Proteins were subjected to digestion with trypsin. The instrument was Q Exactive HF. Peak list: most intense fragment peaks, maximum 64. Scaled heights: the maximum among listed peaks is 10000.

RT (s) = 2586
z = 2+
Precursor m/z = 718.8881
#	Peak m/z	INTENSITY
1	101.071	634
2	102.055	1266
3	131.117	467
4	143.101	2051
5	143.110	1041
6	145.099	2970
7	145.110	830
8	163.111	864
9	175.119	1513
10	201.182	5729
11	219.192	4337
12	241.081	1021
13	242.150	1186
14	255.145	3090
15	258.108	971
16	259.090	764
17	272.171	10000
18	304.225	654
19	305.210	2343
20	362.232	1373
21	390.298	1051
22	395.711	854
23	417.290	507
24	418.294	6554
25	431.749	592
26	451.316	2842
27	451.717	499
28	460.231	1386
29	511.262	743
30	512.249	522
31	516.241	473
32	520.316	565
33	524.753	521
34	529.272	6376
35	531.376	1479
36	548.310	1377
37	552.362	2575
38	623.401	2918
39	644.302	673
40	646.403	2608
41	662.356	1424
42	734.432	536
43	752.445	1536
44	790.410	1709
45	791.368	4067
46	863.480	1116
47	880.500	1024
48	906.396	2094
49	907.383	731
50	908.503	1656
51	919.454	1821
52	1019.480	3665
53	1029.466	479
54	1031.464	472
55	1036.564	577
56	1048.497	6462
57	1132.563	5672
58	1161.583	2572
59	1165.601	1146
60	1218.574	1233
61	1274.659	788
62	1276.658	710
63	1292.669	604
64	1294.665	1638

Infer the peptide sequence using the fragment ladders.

The 2+ precursor ion, m/z 718.8881, has neutral mass 1435.762 Da.

We read the y series from the C-terminus, starting from water plus a proton (19.018):
y1 175.119: +156.101 = R
y2 272.171: +97.052 = P
y4 529.272: +257.101 = possibly A + W, or C(+57.02) + P, or E + Q (order not shown)
y5 644.302: +115.030 = D
y6 791.368: +147.066 = F
y7 906.396: +115.028 = D
y8 1019.480: +113.084 = L/I
How far from the last y ion to MH+? 417.29 = L/I with the terminal +304.21

From a start of one proton (1.007), the b ions read from the N-terminal end:
b1 418.294: +417.287 = L/I with the terminal +304.21
b2 531.376: +113.082 = L/I
b3 646.403: +115.027 = D
b5 908.503: +262.100 = possibly D + F, or M + M (order not shown)
b6 1036.564: +128.061 = Q
b7 1165.601: +129.037 = E
Remainder from the last b ion to MH+ minus water: 253.16 = possibly P + R (order not shown)

Match = [iTRAQ8plex]-LIDFDQEPR, mass (calc.) = 1435.761 Da. Caveat: nothing in these steps tells L from I.

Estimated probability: 99%
Peak labels: 175.119 [y1], 272.171 [y2], 529.272 [y4], 644.302 [y5], 791.368 [y6], 906.396 [y7], 1019.480 [y8], 418.294 [b1], 531.376 [b2], 646.403 [b3], 908.503 [b5], 1036.564 [b6], 1165.601 [b7], 255.145 [y2-17], 511.262 [y4-18], 512.249 [y4-17], 390.298 [a1], 101.071 [immonium Q], 102.055 [immonium E], 305.210 [tag ion]